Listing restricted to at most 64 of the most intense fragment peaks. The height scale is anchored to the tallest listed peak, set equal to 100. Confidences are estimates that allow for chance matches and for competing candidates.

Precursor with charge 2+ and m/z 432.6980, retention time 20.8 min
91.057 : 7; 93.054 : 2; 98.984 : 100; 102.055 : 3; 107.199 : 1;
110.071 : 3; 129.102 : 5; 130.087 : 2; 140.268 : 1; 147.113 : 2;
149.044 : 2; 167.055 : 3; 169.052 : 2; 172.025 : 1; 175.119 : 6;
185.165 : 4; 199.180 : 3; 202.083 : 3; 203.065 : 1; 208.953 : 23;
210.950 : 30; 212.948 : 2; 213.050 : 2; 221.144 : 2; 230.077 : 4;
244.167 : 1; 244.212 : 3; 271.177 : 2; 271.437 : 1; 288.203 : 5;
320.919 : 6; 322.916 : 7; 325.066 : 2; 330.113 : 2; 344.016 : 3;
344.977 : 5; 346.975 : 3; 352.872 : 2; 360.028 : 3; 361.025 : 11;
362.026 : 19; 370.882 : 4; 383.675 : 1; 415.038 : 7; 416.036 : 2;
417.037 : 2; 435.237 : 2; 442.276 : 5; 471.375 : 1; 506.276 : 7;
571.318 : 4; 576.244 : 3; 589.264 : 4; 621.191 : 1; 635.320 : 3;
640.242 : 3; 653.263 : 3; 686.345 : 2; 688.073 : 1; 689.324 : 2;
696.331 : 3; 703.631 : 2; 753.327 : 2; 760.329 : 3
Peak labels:
y_1 +R: 175.119
y_2 +I: 288.203
y_3 +M[Oxidation]: 435.237
y_4 +A: 506.276
y_5 +E: 635.320
b_2 +ND: 230.077
y_2-NH3: 271.177
y_4-CH4SO: 442.276
y_5-CH4SO: 571.318
y_6-CH4SO: 686.345
b_2-NH3: 213.050
a_2: 202.083
E immonium: 102.055
Likeliest peptide: NDEAM[Oxidation]IR, 0.90
Modifications: oxidation on M5 | Chemical formula: C33H57N11O14S | Error: +0.8 ppm | Matched intensity: 13% | Residues whose order the peaks leave open: N1-D2

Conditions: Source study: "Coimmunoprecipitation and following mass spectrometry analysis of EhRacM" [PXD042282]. The sample derives from Entamoeba histolytica HM-1:IMSS. Recorded for this sample: strain: HM-1:IMSS; material: trophozoites; genotype: HA-EhRacM overexpression; treatment: DSP crosslinking; medium: BIS medium; extract: anti-HA co-immunoprecipitation eluate. Proteins were subjected to digestion with trypsin. Instrument: Orbitrap Fusion Lumos.